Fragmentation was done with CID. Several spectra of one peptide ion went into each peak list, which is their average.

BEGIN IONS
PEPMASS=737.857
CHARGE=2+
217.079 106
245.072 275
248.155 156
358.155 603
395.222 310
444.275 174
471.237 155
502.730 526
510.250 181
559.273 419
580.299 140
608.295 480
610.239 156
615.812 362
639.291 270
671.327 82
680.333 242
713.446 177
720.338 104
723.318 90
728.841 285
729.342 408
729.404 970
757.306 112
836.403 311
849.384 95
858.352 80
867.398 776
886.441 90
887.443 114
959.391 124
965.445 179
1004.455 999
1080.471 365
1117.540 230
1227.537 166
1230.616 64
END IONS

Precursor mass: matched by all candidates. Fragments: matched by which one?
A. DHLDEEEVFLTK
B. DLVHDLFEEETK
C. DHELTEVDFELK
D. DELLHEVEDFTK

Pick D, DELLHEVEDFTK. Matches (b and y ions) = 4 for A, 3 for B, 1 for C and 20 for D.

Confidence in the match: 99%
Peak assignments: y8 = 1004.46, y7 = 867.40, b3 = 358.16, y8^2+ = 502.73, b5 = 608.30, y9^2+ = 559.27, precursor-NH3^2+ = 729.34, b9 = 1080.47, y10^2+ = 615.81, b7 = 836.40, y3 = 395.22, precursor-H2O^2+ = 728.84, b2 = 245.07, y5 = 639.29, y11^2+ = 680.33, y9 = 1117.54, y4 = 510.25, b8 = 965.45, b10 = 1227.54, y2 = 248.16, b4 = 471.24, a5 = 580.30, a2 = 217.08, y6-H2O = 720.34, y7-H2O = 849.38, y11-H2O^2+ = 671.33, y10 = 1230.62